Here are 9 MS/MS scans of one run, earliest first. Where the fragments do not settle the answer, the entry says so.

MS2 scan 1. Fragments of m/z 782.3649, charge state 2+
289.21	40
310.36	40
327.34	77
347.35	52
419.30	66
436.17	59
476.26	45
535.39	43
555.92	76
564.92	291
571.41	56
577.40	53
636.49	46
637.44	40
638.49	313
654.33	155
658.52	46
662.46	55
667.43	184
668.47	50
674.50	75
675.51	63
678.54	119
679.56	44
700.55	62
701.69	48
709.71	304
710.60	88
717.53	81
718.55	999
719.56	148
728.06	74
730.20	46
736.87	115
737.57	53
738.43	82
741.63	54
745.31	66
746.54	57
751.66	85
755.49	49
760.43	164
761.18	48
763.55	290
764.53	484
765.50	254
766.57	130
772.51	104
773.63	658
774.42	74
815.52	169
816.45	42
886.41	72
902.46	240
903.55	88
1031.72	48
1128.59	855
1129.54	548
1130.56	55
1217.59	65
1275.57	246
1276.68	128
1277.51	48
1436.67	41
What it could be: {"KC(cam)FPESHTTEATR": 0.99}
Molecular formula: C65H102N20O23S
Ions assigned: 718.55 (y12++); 1128.59 (y10); 773.63 (precursor-H2O++); 1129.54 (y10 isotope); 638.49 (y11++); 564.92 (y10++); 1275.57 (y11); 902.46 (y8); 815.52 (y7); 1276.68 (y11 isotope); 678.54 (y6); 903.55 (y8 isotope); 886.41 (b7); 419.30 (b3-NH3); 1217.59 (b10); 436.17 (b3); 662.46 (b5); 577.40 (y5); 347.35 (y3); 1031.72 (y9); 476.26 (y4); 679.56 (y6 isotope); 816.45 (y7 isotope); 289.21 (b2)

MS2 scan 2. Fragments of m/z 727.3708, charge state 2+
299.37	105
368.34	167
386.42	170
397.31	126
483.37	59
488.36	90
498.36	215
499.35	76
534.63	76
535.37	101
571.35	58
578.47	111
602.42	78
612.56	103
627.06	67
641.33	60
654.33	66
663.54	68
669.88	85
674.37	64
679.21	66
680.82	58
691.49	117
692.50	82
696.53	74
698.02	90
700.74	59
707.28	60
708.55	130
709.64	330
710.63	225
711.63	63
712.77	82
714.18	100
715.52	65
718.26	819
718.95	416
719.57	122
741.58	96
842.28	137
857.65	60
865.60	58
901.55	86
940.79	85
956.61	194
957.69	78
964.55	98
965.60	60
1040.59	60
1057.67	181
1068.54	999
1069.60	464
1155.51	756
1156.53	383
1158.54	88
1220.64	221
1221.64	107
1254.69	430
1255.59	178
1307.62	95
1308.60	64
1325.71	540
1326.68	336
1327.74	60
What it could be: {"KAVSPENMVTYSK": 0.99}
Molecular formula: C63H104N16O21S
Ions assigned: 1068.54 (y9); 718.26 (precursor-H2O++); 1155.51 (y10); 1325.71 (y12); 1069.60 (y9 isotope); 1254.69 (y11); 1156.53 (y10 isotope); 1326.68 (y12 isotope); 1220.64 (b11); 498.36 (y4); 956.61 (b9); 1057.67 (b10); 1255.59 (y11 isotope); 386.42 (b4); 368.34 (b4-H2O); 397.31 (y3); 578.47 (y10++); 1221.64 (b11 isotope); 299.37 (b3); 612.56 (b6); 1307.62 (b12); 957.69 (b9 isotope); 499.35 (y4 isotope); 663.54 (y12++); 857.65 (b8); 1040.59 (b10-NH3); 483.37 (b5)

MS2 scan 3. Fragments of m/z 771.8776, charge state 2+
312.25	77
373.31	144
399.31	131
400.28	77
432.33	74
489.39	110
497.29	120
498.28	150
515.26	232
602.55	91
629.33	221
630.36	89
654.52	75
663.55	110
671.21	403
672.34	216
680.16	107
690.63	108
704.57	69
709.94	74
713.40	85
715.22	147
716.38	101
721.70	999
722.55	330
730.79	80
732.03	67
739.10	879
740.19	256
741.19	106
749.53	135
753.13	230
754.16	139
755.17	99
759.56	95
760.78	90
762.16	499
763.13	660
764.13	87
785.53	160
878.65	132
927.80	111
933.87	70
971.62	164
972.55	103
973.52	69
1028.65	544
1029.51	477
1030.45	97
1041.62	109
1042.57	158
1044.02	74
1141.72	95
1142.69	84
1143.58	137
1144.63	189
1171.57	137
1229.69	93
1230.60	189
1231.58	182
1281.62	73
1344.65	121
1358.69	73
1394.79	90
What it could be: {"SSEPLDVGSRNPER": 0.90}
Molecular formula: C62H103N21O25
Ions assigned: 763.13 (precursor-H2O++); 1028.65 (b10); 1029.51 (y9); 671.21 (y5); 515.26 (y4); 629.33 (b6); 672.34 (y5 isotope); 785.53 (b8); 498.28 (y4-NH3); 373.31 (a4); 497.29 (y4-H2O or b5-NH3); 1030.45 (y9 isotope); 630.36 (b6 isotope); 654.52 (y5-NH3)

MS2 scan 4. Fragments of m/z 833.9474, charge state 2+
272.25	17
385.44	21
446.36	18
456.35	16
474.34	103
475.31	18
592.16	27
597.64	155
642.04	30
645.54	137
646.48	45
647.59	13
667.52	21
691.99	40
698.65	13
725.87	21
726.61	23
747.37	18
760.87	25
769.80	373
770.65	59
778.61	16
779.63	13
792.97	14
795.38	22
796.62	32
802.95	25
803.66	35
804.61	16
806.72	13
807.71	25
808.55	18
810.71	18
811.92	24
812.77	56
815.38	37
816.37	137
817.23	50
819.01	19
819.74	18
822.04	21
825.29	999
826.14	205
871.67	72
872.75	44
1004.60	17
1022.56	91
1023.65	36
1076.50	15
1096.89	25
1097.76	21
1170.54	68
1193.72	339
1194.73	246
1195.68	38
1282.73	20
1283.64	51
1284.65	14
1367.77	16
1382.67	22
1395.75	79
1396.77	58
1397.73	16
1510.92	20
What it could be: {"ESTRPPQPEFLLPR": 0.99}
Molecular formula: C75H119N21O22
Ions assigned: 825.29 (precursor-H2O++); 769.80 (y13++); 1193.72 (y10); 1194.73 (y10 isotope); 597.64 (y10++); 645.54 (y5); 474.34 (b4); 1022.56 (b9); 1395.75 (b12); 871.67 (y7); 1396.77 (b12 isotope); 646.48 (y5 isotope); 872.75 (y7 isotope); 1023.65 (b9 isotope); 796.62 (b7); 385.44 (y3); 1282.73 (b11); 475.31 (b4 isotope); 1004.60 (b9-H2O); 272.25 (y2)

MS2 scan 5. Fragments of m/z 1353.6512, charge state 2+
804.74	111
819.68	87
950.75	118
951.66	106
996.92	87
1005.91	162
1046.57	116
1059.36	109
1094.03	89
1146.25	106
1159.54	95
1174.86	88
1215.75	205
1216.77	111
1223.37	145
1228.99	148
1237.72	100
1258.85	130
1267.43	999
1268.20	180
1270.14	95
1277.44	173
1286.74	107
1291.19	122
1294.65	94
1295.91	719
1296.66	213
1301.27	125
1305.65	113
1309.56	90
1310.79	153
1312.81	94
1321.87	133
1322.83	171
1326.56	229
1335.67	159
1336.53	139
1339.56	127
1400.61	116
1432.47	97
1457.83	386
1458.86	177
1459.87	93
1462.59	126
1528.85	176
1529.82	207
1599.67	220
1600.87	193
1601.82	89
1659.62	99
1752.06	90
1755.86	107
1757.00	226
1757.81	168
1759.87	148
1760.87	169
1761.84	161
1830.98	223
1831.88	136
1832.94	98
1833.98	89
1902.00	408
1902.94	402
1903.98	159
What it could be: no reliable match

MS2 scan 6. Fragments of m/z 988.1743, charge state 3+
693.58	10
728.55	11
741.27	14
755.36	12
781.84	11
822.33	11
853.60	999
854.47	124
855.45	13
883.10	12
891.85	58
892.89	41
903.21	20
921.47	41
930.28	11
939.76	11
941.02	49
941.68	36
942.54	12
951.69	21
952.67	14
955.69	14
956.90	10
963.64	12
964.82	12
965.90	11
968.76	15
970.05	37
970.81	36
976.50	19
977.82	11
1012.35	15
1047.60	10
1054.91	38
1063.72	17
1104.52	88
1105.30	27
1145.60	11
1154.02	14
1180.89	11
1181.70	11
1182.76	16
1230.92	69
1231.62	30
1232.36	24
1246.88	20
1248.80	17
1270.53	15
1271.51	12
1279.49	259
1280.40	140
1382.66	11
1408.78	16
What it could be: not identified

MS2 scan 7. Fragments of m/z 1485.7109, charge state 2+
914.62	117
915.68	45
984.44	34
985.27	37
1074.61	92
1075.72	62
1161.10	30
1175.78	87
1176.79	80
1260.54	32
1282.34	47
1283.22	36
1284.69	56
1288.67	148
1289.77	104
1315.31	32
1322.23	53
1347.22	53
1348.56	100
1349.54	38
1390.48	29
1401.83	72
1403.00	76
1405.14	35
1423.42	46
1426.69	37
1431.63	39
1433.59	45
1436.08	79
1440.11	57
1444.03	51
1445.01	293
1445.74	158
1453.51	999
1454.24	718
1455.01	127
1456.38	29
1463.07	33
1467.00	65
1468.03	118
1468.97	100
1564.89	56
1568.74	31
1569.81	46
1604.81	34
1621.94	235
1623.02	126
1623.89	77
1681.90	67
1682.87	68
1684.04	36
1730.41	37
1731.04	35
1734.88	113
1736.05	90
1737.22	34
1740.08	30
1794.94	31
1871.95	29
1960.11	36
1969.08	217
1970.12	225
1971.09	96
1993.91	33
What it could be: {"NYEFM(ox)WNPHLGYILTC(cam)PSNLGTGLR selected as M+1": 0.90}
Molecular formula: C134H197N35O38S2
Ions assigned: 1621.94 (y15); 1970.12 (y18 isotope); 1969.08 (y18); 1288.67 (y12); 1623.02 (y15 isotope); 914.62 (y9); 1734.88 (y16); 1289.77 (y12 isotope); 1348.56 (b10); 1074.61 (y10); 1736.05 (y16 isotope); 1175.78 (y11); 1176.79 (y11 isotope); 1403.00 (y13 isotope); 1401.83 (y13); 1682.87 (b13 isotope); 1681.90 (b13); 1075.72 (y10 isotope); 1564.89 (y14); 1282.34 (y22++); 915.68 (y9 isotope); 1349.54 (b10 isotope); 985.27 (y18++); 1604.81 (y15-NH3); 984.44 (b7-NH3); 1568.74 (b12); 1794.94 (b14); 1871.95 (y17)

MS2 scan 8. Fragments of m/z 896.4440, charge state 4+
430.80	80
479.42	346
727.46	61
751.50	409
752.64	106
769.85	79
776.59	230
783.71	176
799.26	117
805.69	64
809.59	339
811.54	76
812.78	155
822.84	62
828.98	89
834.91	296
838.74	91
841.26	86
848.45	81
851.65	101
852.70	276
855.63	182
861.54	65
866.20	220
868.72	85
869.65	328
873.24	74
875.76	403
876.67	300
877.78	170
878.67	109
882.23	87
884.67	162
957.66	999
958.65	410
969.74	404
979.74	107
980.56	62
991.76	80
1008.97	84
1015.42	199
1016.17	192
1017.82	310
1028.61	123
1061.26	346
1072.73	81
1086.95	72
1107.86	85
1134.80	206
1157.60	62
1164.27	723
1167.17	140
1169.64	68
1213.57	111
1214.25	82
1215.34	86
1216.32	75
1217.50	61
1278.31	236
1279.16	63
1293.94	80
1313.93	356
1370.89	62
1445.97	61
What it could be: {"ISVDDALQHPYINVWYDPAEVEAPPPQIYDK": 0.90}
Molecular formula: C166H240N38O51
Ions assigned: 957.66 (y8); 1164.27 (b20++); 958.65 (y8 isotope); 1313.93 (b23++); 479.42 (y8++); 834.91 (y15++); 1278.31 (b22++); 1015.42 (b17++); 783.71 (b14++); 1028.61 (y9); 1213.57 (b21++); 430.80 (y7++); 1157.60 (y10)

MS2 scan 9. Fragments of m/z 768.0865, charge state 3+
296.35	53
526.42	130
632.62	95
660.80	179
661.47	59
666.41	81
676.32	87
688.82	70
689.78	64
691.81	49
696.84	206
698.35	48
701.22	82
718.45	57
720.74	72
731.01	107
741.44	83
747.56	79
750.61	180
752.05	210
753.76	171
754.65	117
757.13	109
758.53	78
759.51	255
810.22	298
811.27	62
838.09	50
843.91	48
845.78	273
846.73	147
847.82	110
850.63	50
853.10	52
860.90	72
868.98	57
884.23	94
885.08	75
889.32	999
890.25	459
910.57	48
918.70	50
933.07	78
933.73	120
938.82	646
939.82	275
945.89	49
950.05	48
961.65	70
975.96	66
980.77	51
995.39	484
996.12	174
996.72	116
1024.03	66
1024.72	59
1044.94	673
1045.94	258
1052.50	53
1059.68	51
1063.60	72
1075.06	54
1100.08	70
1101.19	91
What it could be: {"LTVLVSALEIYDSC(cam)SLLLHR": 0.99}
Molecular formula: C103H172N26O31S
Ions assigned: 889.32 (y15++); 1044.94 (y18++); 938.82 (y16++); 995.39 (y17++); 810.22 (y13++); 845.78 (y14++); 696.84 (y18+++); 996.12 (b18++); 753.76 (y12++); 526.42 (b5); 632.62 (y10++); 666.41 (b7-H2O); 688.82 (y11++)

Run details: Biological source: Mus musculus. Recorded for this sample: run type: fraction series; material: brain; extract: whole proteome, in-gel tryptic digest; fraction: 8. Protease: trypsin. Mass spectrometer LTQ Orbitrap, fragmentation CID. The fragment scans are low resolution (about ±0.5 m/z).